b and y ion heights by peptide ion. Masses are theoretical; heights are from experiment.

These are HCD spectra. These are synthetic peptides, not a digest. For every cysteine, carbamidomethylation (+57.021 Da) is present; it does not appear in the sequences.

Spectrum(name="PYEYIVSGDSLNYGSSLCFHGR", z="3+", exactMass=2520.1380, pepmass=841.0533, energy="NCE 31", data=[(175.119, 24, "y1"), (232.140, 30, "y2"), (261.123, 58, "b2"), (369.199, 29, "y3"), (390.166, 77, "b3"), (516.268, 23, "y4"), (553.229, 69, "b4"), (666.313, 44, "b5"), (676.298, 36, "y5"), (749.349, 16, "y13^2"), (765.382, 27, "b6"), (789.382, 20, "y6"), (852.414, 13, "b7"), (876.414, 33, "y7"), (878.889, 33, "y16^2"), (928.423, 35, "y17^2"), (963.447, 30, "y8"), (984.965, 14, "y18^2"), (1020.468, 100, "y9"), (1066.497, 12, "y19^2"), (1183.531, 38, "y10"), (1297.574, 34, "y11")])

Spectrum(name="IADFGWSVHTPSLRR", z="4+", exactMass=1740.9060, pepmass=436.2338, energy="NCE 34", data=[(175.119, 33, "y1"), (185.128, 13, "b2"), (289.503, 3, "y7^3"), (300.155, 3, "b3"), (314.698, 6, "y5^2"), (351.537, 2, "y9^3"), (365.222, 7, "y6^2"), (413.563, 3, "y10^3"), (432.570, 2, "y11^3"), (433.751, 23, "y7^2"), (481.593, 3, "y12^3"), (483.286, 12, "y8^2"), (526.802, 76, "y9^2"), (531.336, 2, "y4"), (619.841, 35, "y10^2"), (628.389, 20, "y5"), (648.352, 100, "y11^2"), (721.886, 24, "y12^2"), (729.437, 9, "y6"), (779.400, 9, "y13^2"), (866.495, 4, "y7"), (1052.596, 2, "y9")])

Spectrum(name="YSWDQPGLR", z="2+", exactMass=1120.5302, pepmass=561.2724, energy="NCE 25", data=[(175.119, 7, "y1"), (251.103, 45, "b2"), (285.672, 1, "y5^2"), (288.203, 1, "y2"), (345.224, 4, "y3"), (436.225, 49, "y7^2"), (437.182, 4, "b3"), (442.277, 100, "y4"), (479.741, 11, "y8^2"), (552.209, 8, "b4"), (570.336, 48, "y5"), (680.267, 11, "b5"), (685.363, 84, "y6"), (777.320, 1, "b6"), (871.442, 94, "y7"), (947.426, 1, "b8"), (958.474, 49, "y8")])

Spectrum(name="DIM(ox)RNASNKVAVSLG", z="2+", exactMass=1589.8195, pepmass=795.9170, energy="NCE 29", data=[(189.123, 14, "y2"), (229.118, 13, "b2"), (276.155, 26, "y3"), (523.756, 30, "b9^2"), (573.290, 69, "b10^2"), (608.809, 100, "b11^2"), (658.343, 63, "b12^2"), (701.859, 38, "b13^2"), (717.335, 42, "b6"), (738.404, 10, "y14^2"), (758.401, 26, "b14^2"), (804.367, 26, "b7"), (918.410, 56, "b8"), (1046.505, 29, "b9"), (1145.573, 38, "b10"), (1216.610, 12, "b11")])

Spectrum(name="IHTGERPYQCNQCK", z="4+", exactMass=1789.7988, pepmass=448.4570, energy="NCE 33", data=[(147.113, 24, "y1"), (251.150, 100, "b2"), (307.143, 32, "y2"), (347.685, 16, "b6^2"), (352.198, 11, "b3"), (396.212, 15, "b7^2"), (419.171, 9, "y6^2"), (435.202, 11, "y3"), (477.743, 47, "b8^2"), (541.773, 21, "b9^2"), (549.245, 20, "y4"), (621.788, 5, "b10^2"), (678.809, 2, "b11^2"), (694.363, 3, "b6"), (709.276, 11, "y5")])

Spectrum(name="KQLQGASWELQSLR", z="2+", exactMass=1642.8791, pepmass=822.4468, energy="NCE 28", data=[(175.119, 15, "y1"), (257.161, 23, "b2"), (288.203, 4, "y2"), (370.245, 27, "b3"), (375.235, 20, "y3"), (498.303, 11, "b4"), (503.294, 14, "y4"), (514.762, 2, "b9^2"), (555.325, 5, "b5"), (616.378, 26, "y5"), (626.362, 17, "b6"), (637.828, 6, "y11^2"), (678.849, 1, "b12^2"), (694.370, 3, "y12^2"), (713.394, 8, "b7"), (745.420, 20, "y6"), (758.399, 21, "y13^2"), (899.473, 4, "b8"), (931.500, 26, "y7"), (1018.532, 53, "y8"), (1028.516, 10, "b9"), (1089.569, 22, "y9"), (1141.600, 6, "b10"), (1146.590, 93, "y10"), (1269.659, 6, "b11"), (1274.649, 63, "y11"), (1356.691, 2, "b12"), (1387.733, 100, "y12"), (1469.775, 4, "b13"), (1515.791, 20, "y13")])

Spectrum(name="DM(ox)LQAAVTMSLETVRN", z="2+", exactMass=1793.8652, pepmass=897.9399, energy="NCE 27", data=[(133.061, 24, "y1"), (263.070, 93, "b2"), (289.162, 33, "y2"), (376.154, 48, "b3"), (388.230, 17, "y3"), (504.212, 32, "b4"), (575.249, 50, "b5"), (618.321, 24, "y5"), (646.286, 44, "b6"), (745.355, 38, "b7"), (818.437, 41, "y7"), (949.477, 33, "y8"), (1050.525, 100, "y9"), (1149.593, 52, "y10"), (1220.630, 74, "y11"), (1291.667, 46, "y12")])

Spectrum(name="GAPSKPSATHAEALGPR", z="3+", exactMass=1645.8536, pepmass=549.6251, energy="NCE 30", data=[(129.066, 13, "b2"), (175.119, 6, "y1"), (226.119, 7, "b3"), (313.151, 6, "b4"), (329.193, 5, "y3"), (425.730, 17, "y8^2"), (442.277, 6, "y4"), (467.741, 9, "b10^2"), (511.773, 5, "y10^2"), (513.314, 10, "y5"), (555.289, 5, "y11^2"), (603.815, 100, "y12^2"), (642.357, 24, "y6"), (667.862, 23, "y13^2"), (688.352, 8, "b15^2"), (711.378, 21, "y14^2"), (713.394, 33, "y7"), (759.905, 28, "y15^2"), (850.453, 9, "y8"), (1206.623, 11, "y12")])

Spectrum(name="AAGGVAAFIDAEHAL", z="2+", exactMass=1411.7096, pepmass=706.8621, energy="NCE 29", data=[(143.081, 15, "b2"), (200.103, 6, "b3"), (203.139, 2, "y2"), (257.124, 56, "b4"), (340.198, 38, "y3"), (356.193, 54, "b5"), (427.230, 29, "b6"), (458.232, 3, "y8^2"), (469.241, 9, "y4"), (498.267, 14, "b7"), (529.269, 3, "y10^2"), (540.278, 16, "y5"), (645.336, 6, "b8"), (655.305, 32, "y6"), (758.420, 2, "b9"), (768.389, 34, "y7"), (915.457, 59, "y8"), (986.494, 59, "y9"), (1057.531, 100, "y10"), (1156.600, 8, "y11"), (1213.621, 4, "y12"), (1270.643, 11, "y13")])

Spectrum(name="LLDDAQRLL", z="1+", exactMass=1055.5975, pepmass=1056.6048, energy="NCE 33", data=[(227.175, 4, "b2"), (342.202, 3, "b3"), (401.287, 4, "y3"), (457.229, 6, "b4"), (528.266, 6, "b5"), (529.346, 5, "y4"), (600.383, 100, "y5"), (656.325, 6, "b6"), (715.410, 74, "y6"), (812.426, 32, "b7"), (830.437, 9, "y7"), (925.510, 10, "b8"), (943.521, 42, "y8")])

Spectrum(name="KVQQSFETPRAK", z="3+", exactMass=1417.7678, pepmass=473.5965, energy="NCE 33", data=[(147.113, 4, "y1"), (218.150, 2, "y2"), (228.171, 4, "b2"), (236.156, 12, "y4^2"), (242.648, 3, "b4^2"), (286.164, 5, "b5^2"), (286.679, 10, "y5^2"), (351.201, 2, "y6^2"), (356.229, 10, "b3"), (359.698, 1, "b6^2"), (374.251, 5, "y3"), (424.219, 1, "b7^2"), (424.735, 3, "y7^2"), (468.251, 8, "y8^2"), (471.304, 100, "y4"), (474.743, 1, "b8^2"), (484.288, 10, "b4"), (523.269, 5, "b9^2"), (532.280, 2, "y9^2"), (571.320, 28, "b5"), (572.352, 63, "y5"), (596.309, 3, "y10^2"), (601.320, 2, "b10^2"), (636.838, 2, "b11^2"), (645.844, 6, "y11^2"), (701.394, 61, "y6"), (718.388, 14, "b6"), (847.431, 10, "b7"), (848.462, 15, "y7"), (935.495, 11, "y8"), (948.479, 1, "b8"), (1045.531, 1, "b9"), (1063.553, 5, "y9")])

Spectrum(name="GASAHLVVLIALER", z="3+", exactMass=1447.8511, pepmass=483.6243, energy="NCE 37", data=[(129.066, 5, "b2"), (175.119, 70, "y1"), (287.135, 8, "b4"), (304.162, 8, "y2"), (417.246, 29, "y3"), (424.194, 12, "b5"), (488.283, 100, "y4"), (537.278, 38, "b6"), (601.367, 58, "y5"), (636.346, 50, "b7"), (714.451, 23, "y6"), (735.415, 45, "b8"), (813.519, 7, "y7"), (848.499, 10, "b9")])